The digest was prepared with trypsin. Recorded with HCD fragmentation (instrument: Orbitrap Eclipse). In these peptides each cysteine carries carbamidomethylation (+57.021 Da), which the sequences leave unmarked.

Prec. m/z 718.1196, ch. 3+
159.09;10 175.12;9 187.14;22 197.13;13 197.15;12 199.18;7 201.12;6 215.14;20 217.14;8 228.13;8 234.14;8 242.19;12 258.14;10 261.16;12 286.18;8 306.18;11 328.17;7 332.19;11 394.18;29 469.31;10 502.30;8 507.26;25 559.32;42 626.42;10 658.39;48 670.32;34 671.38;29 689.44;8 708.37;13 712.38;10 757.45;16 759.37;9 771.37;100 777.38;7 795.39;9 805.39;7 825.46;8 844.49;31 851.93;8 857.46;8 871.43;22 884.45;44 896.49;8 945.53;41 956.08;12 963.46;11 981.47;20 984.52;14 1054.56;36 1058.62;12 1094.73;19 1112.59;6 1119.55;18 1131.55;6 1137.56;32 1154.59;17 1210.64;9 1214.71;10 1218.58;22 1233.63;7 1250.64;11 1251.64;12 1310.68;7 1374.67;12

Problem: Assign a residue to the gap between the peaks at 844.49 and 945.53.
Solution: The peaks are 101.04 apart, matching threonine (T) with residue mass 101.05.

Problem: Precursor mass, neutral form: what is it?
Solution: The value is 2151.337 Da, the product of (m/z − 1.00728) and 3.

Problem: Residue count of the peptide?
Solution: Residue count: 23.

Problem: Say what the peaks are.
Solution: 261.16: y3 +GGK; 332.19: y4 +A; 502.30: y6 +GL; 559.32: y7 +G; 658.39: y8 +V; 757.45: y9 +V; 844.49: y10 +S; 945.53: y11 +T; 1058.62: y12 +I; 1214.71: y14 +GV; 956.08: y21^2+; 242.19: b2 +IK; 626.42: b6; 1094.73: b11; 689.44: b14-18^2+; 228.13: GGL internal; 286.18: TLA internal

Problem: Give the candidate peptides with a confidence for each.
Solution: IKTLAVKAIGVITSVVGGLAGGK
Confidence: 0.99